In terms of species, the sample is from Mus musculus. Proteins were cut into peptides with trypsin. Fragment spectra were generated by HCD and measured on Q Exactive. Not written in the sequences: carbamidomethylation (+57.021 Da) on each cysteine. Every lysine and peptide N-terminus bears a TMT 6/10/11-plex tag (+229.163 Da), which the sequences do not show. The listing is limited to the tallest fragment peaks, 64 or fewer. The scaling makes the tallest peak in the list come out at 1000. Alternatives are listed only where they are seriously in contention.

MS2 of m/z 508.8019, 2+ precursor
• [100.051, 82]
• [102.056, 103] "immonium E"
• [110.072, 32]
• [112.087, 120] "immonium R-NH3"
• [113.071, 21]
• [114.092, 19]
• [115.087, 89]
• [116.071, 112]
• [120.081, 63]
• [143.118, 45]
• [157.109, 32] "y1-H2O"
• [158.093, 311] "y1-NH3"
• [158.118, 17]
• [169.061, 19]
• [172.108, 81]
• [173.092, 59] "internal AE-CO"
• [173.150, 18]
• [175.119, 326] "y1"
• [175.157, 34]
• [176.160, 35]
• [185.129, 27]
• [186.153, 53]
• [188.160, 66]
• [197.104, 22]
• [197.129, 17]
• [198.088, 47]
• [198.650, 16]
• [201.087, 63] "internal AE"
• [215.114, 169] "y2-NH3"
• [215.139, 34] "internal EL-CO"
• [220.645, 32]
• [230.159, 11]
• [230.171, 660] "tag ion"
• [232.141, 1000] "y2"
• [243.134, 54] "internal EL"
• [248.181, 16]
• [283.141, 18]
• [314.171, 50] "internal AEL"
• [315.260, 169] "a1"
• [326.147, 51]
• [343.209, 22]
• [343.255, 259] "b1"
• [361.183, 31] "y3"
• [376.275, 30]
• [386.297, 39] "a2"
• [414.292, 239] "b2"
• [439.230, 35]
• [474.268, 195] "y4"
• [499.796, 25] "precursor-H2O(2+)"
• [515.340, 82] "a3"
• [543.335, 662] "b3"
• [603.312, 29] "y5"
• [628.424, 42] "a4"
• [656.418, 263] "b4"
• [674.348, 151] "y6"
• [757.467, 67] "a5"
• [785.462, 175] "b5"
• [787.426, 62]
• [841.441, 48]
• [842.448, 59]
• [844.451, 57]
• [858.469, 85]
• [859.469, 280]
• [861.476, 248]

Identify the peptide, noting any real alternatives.
  LAELEGR 99%

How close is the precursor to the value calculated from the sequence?
Expected m/z 508.8005; deviation +2.7 ppm.